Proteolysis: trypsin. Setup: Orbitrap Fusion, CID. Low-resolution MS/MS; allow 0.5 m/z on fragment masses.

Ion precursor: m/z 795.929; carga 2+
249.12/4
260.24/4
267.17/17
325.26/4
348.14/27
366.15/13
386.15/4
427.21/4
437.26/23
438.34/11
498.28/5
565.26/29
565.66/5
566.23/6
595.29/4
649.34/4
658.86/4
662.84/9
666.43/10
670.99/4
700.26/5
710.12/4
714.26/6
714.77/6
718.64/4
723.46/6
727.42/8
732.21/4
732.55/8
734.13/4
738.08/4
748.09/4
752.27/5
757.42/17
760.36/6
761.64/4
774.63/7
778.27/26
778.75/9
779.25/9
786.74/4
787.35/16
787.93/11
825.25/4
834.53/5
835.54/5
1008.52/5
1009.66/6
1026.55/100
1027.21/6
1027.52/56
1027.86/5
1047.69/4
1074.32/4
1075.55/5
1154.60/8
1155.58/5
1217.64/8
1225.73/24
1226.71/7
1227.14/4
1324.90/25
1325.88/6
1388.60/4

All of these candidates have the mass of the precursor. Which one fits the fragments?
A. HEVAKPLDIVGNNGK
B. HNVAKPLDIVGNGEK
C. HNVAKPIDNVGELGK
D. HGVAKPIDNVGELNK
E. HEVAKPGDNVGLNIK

The answer is E. How many b and y ions match? 10 for A, 3 for B, 3 for C, 4 for D and 16 for E.

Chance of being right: 99%
Annotation: b2-H2O at 249.12; y2 at 260.24; b2 at 267.17; b3-H2O at 348.14; b3 at 366.15; b4 at 437.26; b5 at 565.26; y13^2 at 662.84; b13^2 at 666.43; y14^2 at 727.42; y7 at 757.42; b8 at 834.53; y10-H2O at 1008.52; y10 at 1026.55; b10 at 1047.69; y11 at 1154.60; y11 isotope at 1155.58; b12 at 1217.64; y12 at 1225.73; y12 isotope at 1226.71; y13 at 1324.90; y13 isotope at 1325.88